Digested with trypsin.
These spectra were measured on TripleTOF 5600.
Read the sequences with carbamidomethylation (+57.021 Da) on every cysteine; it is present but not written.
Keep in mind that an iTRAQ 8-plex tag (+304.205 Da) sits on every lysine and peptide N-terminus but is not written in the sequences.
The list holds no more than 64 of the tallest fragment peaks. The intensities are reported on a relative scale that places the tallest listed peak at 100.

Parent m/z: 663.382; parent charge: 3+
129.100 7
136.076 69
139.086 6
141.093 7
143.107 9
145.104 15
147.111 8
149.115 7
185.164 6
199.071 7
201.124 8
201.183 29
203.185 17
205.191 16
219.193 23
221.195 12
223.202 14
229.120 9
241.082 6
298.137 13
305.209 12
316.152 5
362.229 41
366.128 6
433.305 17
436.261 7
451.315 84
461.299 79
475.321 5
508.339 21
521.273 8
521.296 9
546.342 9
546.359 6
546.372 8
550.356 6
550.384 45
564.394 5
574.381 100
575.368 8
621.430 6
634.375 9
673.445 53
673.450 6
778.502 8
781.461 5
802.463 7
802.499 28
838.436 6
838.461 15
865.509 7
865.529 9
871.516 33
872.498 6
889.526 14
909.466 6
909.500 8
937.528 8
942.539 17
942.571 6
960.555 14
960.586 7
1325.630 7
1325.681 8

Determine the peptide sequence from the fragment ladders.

For the precursor at m/z 663.382 in charge state 3+, the neutral mass is 1987.124 Da.

y-ion ladder, read starting at the C-terminus, from H2O plus a proton (19.018):
y1 451.315: +432.297 = K(+304.21)
y2 550.384: +99.069 = V
y4 778.502: +228.118 = a gap, perhaps D + L/I, or E + V
y5 865.529: +87.027 = S
Going from the last y ion to the whole peptide (MH+): 1122.60 = residues not identified by this step

b series from the N-terminal end, starting value H+ (1.007):
b1 362.229: +361.222 = G with the terminal +304.21
b2 461.299: +99.070 = V
b3 574.381: +113.082 = L/I
b4 673.450: +99.069 = V
b5 802.499: +129.049 = E
b6 889.526: +87.027 = S
b7 960.555: +71.029 = A
b? 1325.681: +365.126 = residues not identified by this step
Step from the final b ion to the whole peptide (MH+ - H2O): 644.44 = residues not identified by this step

Between the cleavages of b 960.555 and y 865.529, by the precursor mass: 163.05 = Y
Between the cleavages of b 1325.681 and y 778.502, by the precursor mass: 115.04 = D
Between the cleavages of b 1325.681 and y 550.384, by the precursor mass: 113.07 = L/I

The peptide matched here is GVIVESAYSDIVK; its mass is calculated as 1987.145 Da. These steps cannot tell L from I.

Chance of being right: 90%
What each peak is: imm(Y) at 136.076; cleaved tag at 305.209; b(1)+ at 362.229; int YSD at 366.128; a(2)+ at 433.305; y(1)+ at 451.315; b(2)+ at 461.299; y(2)+ at 550.384; b(3)+ at 574.381; b(4)+ at 673.450; y(4)+ at 778.502; b(5)+ at 802.499; y(5)+ at 865.529; b(6)-H2O+ at 871.516; b(6)+ at 889.526; b(7)-H2O+ at 942.539; b(7)+ at 960.555; b(10)+ at 1325.681